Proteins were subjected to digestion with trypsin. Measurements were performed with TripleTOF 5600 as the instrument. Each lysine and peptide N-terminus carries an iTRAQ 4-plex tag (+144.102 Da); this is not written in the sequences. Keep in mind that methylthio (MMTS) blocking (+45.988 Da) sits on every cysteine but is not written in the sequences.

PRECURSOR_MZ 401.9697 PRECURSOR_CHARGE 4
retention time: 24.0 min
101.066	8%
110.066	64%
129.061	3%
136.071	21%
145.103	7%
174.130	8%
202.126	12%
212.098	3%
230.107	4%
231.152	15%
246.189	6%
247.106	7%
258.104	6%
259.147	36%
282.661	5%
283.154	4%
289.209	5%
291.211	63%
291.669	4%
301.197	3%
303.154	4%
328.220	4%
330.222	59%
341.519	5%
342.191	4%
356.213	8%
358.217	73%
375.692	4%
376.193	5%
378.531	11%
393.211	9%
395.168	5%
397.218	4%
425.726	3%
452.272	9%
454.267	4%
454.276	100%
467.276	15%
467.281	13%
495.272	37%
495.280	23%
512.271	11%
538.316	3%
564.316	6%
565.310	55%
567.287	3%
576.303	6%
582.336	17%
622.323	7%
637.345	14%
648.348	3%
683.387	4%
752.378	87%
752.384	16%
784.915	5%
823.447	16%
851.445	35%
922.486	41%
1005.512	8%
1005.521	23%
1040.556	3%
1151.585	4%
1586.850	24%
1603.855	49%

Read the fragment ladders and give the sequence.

Precursor m/z 401.9697, charge 4+, neutral mass 1603.850 Da.

y ladder from the C-terminus, baseline water + proton = 19.018:
y1 291.211: +272.193 = K(+144.10)
y2 454.276: +163.065 = Y
y3 582.336: +128.060 = Q
y4 683.387: +101.051 = T
Beyond the last y ion, up to the whole peptide (MH+): 921.47 = an unread stretch

The b series goes from the N-terminus, and its starting value is a proton (1.007):
b1 202.126: +201.119 = G with the terminal +144.10
b2 259.147: +57.021 = G
b3 358.217: +99.070 = V
b4 495.280: +137.063 = H
b6 637.345: +142.065 = tentatively A + A
b7 752.384: +115.039 = D
b8 851.445: +99.061 = V
b9 922.486: +71.041 = A
b11 1151.585: +229.099 = perhaps Q + T (order unknown)
Beyond the last b ion, up to the whole peptide (MH+, less water): 435.26 = perhaps K(+144.10) + Y (order unknown)

From these steps alone: GGVH[142.065 Da]DVATQYK.

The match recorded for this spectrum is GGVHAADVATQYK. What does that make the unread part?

142.065 = AA (calculated 142.074)
The whole peptide comes to 1603.856 Da, against 1603.850 measured.

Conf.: firm
Ions assigned: 202.126 -> b1 | 231.152 -> a2 | 259.147 -> b2 | 283.154 -> y3-NH3++ | 291.211 -> y1 | 291.669 -> y3++ | 330.222 -> a3 | 342.191 -> y4++ | 358.217 -> b3 | 395.168 -> internal-HAAD | 454.276 -> y2 | 467.281 -> a4 | 495.280 -> b4 | 512.271 -> b10++ | 565.310 -> y3-NH3 | 567.287 -> b11-H2O++ | 576.303 -> b11++ | 582.336 -> y3 | 637.345 -> b6 | 683.387 -> y4 | 752.384 -> b7 | 823.447 -> a8 | 851.445 -> b8 | 922.486 -> b9 | 1005.521 -> b10-H2O | 1151.585 -> b11